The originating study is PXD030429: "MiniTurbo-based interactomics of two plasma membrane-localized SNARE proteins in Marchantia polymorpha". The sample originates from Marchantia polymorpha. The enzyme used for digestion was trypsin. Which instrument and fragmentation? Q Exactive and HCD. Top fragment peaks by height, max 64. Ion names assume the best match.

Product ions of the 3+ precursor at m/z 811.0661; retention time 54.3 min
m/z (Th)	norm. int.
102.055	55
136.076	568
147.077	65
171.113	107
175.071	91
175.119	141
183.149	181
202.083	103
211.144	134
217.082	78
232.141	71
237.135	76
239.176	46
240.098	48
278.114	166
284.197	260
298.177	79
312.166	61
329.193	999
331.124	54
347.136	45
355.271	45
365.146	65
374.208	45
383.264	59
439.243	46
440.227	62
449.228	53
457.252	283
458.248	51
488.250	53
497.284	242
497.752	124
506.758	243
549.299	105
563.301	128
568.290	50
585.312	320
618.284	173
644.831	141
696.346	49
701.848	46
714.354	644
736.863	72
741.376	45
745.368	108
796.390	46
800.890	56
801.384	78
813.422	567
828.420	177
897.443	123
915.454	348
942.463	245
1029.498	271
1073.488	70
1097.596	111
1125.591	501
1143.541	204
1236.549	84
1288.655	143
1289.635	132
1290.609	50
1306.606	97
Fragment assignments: 175.119 is y(1) +R | 232.141 is y(2) +G | 329.193 is y(3) +P | 457.252 is y(4) +Q | 585.312 is y(5) +Q | 714.354 is y(6) +E | 813.422 is y(7) +V | 942.463 is y(8) +E | 1029.498 is y(9) +S | 1143.541 is y(10) +N | 1306.606 is y(11) +Y | 175.071 is b(2) +SS | 618.284 is b(6) | 828.420 is b(8) +PI | 915.454 is b(9) +S | 506.758 is b(10)^2 +P | 1125.591 is b(11) +I | 563.301 is b(11)^2 | 1288.655 is b(12) +Y | 644.831 is b(12)^2 | 701.848 is b(13)^2 +N | 745.368 is b(14)^2 +S | 312.166 is y(3)-17 | 439.243 is y(4)-18 | 440.227 is y(4)-17 | 568.290 is y(5)-17 | 696.346 is y(6)-18 | 796.390 is y(7)-17 | 897.443 is b(9)-18 | 449.228 is b(9)-18^2 | 497.752 is b(10)-18^2 | 800.890 is b(15)-18^2 | 801.384 is b(15)-17^2 | 147.077 is a(2) | 1097.596 is a(11) | 183.149 is PI-28 internal | 202.083 is NS internal | 211.144 is PI internal | 217.082 is SE internal | 278.114 is YN internal | 298.177 is PIS internal | 331.124 is NSE internal | 347.136 is YNS-18 internal | 365.146 is YNS internal | 374.208 is PIY internal | 488.250 is PIYN internal | 102.055 is imm. E | 136.076 is imm. Y
Call: SSSEARPISPIYNSEVEQQPGR [0.99]
Mods: none; Elemental formula: C102H163N31O38; Calculated monoisotopic mass: 2430.1775 Da; Mass error: -0.4 ppm; Explained intensity: 85%; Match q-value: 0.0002